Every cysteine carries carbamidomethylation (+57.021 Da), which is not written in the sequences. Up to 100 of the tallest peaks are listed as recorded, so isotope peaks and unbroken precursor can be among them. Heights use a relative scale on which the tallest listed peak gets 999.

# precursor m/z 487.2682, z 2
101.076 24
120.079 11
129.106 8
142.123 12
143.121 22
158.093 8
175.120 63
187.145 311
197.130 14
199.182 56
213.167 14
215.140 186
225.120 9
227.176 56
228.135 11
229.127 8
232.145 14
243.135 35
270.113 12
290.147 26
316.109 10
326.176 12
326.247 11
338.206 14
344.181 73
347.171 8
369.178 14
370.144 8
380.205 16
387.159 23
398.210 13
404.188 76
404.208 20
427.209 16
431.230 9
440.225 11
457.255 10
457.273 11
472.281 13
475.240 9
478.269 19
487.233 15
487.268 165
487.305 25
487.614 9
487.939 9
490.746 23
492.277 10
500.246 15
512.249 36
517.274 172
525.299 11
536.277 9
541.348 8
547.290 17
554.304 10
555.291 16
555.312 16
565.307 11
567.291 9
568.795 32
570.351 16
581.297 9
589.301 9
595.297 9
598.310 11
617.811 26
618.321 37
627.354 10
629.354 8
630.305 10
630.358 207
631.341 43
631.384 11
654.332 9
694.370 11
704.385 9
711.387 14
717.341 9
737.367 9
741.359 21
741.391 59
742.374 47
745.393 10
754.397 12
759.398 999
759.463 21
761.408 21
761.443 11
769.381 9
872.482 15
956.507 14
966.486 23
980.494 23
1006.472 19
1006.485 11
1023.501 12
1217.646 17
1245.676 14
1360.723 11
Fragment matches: 175.120 y1, 290.147 y2, 404.188 y3, 517.274 y4, 630.358 y5, 759.398 y6, 380.205 y6^2+, 872.482 y7, 215.140 b2, 344.181 b3, 457.273 b4, 570.351 b5, 158.093 y1-NH3, 387.159 y3-NH3, 500.246 y4-NH3, 741.391 y6-H2O, 742.374 y6-NH3, 197.130 b2-H2O, 326.176 b3-H2O, 187.145 a2, 478.269 prec-H2O^2+, 487.268 prec^2+, 199.182 int LL-CO, 227.176 int LL, 228.135 int LN, 243.135 int IE
Plausible peptides:
* TIELLNDR | 99%
Modified residues: none
Chemical formula: C41H72N12O15
Error: -2.2 ppm
Share of listed intensity explained: 72%
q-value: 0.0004
Precursor neutral mass: 972.522 Da
Order not shown by the fragments: none

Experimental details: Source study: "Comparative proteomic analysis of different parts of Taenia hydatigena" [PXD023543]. The analysed material came from Taenia hydatigena. For digestion, trypsin was used. The mass spectrometer was TripleTOF 5600.